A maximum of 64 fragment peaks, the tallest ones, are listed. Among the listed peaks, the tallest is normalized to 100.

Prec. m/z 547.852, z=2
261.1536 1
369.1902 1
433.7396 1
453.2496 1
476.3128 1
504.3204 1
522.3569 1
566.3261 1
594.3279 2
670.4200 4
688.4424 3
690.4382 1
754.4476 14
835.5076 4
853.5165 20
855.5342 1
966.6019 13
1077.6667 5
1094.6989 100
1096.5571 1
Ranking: {"KLVYAIFLK": 0.99}
Formula: C56H91N11O11 | Taxon: Mus musculus | Residues whose order the peaks leave open: A5-I6, L8-K9
What each peak is: 504.3204 (b4); 670.4200 (b6-18); 688.4424 (b6); 754.4476 (y6); 835.5076 (b7); 853.5165 (y7); 966.6019 (y8); 1094.6989 (precursor)

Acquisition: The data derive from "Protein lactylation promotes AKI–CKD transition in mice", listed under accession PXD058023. The analysed material came from Mus musculus. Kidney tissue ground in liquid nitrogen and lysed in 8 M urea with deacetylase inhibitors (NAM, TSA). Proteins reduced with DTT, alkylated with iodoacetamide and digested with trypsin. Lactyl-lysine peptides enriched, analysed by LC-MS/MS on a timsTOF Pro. The sample: material: kidney. Protease for the digest: trypsin. Mass spectrometer: timsTOF Pro. Fragment peaks have been charge-reduced to 1+ wherever their charge could be determined.